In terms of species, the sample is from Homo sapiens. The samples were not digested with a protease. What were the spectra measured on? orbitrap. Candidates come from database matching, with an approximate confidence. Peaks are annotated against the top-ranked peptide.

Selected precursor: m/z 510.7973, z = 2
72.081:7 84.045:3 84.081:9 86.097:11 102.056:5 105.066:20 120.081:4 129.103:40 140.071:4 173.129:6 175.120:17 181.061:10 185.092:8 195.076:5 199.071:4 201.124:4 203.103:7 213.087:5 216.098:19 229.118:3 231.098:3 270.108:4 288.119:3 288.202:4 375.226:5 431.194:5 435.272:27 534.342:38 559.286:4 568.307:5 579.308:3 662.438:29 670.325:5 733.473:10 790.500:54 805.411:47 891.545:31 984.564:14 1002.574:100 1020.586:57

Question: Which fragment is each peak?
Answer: y1 +R at 175.120, y2 +L at 288.202, y3 +F at 435.272, y4 +V at 534.342, y5 +K at 662.438, y6 +A at 733.473, y7 +G at 790.500, y8 +T at 891.545, b2 +ET at 231.098, b3 +G at 288.119, b2-H2O at 213.087, b3-H2O at 270.108, b6-H2O at 568.307, a1 at 102.056, a2 at 203.103, parent at 1020.586, V immonium at 72.081, E-H2O immonium at 84.045, K-NH3 immonium at 84.081, L/I immonium at 86.097, F immonium at 120.081

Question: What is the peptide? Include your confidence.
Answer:
1) ETGAKVFLR - very high, 99%

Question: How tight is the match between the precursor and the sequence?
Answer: The calculated m/z is 510.7955, so the error is +3.6 ppm.

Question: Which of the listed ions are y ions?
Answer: y1, y2, y3, y4, y5, y6, y7 and y8.

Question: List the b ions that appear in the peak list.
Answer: b2 and b3.